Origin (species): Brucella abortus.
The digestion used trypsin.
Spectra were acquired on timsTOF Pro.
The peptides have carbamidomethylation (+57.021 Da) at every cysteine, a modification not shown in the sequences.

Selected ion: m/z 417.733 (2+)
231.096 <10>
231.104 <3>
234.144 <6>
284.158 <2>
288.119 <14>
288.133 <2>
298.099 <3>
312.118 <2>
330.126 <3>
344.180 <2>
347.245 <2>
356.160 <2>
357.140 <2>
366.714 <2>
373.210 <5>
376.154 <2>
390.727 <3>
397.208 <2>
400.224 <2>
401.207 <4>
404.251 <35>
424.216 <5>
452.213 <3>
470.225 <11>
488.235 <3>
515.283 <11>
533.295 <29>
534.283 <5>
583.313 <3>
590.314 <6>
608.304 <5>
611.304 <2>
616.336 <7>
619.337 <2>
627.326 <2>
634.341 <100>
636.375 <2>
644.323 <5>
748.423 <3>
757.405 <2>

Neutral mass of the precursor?
Result 833.451 Da; calc: (m/z − 1.00728) × 2.

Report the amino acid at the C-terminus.
Residue: lysine (K).

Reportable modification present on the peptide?
The answer is no.

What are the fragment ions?
mz,ion
234.14,y(2) +SK
404.25,y(4) +GL
533.30,y(5) +E
634.34,y(6) +T
488.24,b(5)
515.28,y(5)-H2O
616.34,y(6)-H2O
284.16,b(3)-H2O
470.23,b(5)-H2O
583.31,b(6)-H2O
231.10,int. TE
288.12,int. TEG
344.18,int. LTE

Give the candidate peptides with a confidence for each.
SLTEGLSK [99%]

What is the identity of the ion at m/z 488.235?
The ion at m/z 488.235 is b(5), corresponding to the first 5 residues (SLTEG), charge 1+.